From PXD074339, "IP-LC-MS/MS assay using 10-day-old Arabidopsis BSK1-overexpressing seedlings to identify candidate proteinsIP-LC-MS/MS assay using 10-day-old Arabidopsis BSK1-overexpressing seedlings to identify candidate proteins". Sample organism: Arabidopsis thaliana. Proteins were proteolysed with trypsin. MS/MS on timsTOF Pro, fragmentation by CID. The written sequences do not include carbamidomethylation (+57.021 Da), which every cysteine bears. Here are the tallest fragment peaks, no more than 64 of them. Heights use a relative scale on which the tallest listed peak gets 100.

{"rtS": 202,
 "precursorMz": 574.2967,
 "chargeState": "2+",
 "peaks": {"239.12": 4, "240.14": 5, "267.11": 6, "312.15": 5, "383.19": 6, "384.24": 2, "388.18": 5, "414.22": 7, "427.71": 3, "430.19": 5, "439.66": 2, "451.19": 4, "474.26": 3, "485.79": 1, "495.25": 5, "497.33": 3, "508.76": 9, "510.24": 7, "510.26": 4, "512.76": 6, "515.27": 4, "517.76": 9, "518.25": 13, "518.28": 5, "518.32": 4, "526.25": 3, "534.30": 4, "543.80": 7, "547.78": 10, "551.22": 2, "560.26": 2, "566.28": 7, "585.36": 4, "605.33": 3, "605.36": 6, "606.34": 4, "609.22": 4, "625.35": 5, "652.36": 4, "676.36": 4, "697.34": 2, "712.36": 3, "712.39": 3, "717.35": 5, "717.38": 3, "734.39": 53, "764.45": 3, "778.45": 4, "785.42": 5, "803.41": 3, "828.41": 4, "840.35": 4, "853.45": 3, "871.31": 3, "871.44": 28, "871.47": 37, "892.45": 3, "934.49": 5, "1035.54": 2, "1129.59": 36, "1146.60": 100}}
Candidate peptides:
- IYHESSQKR - 98%
Modified residues: none
Elemental formula: C49H78N16O16
Theoretical neutral mass: 1146.5782 Da
Precursor mass error: +0.6 ppm
Intensity explained: 25%
Precursor neutral mass: 1146.579 Da
Order not shown by the fragments: S6-R9
Assignments:
ion	m/z
b3	414.22
y7-NH3^2+	427.71
y8-H2O^2+	508.76
y8^2+	517.76
y4	518.32
y5	605.33
y6-NH3	717.35
y6	734.39
y7-H2O	853.45
y7	871.44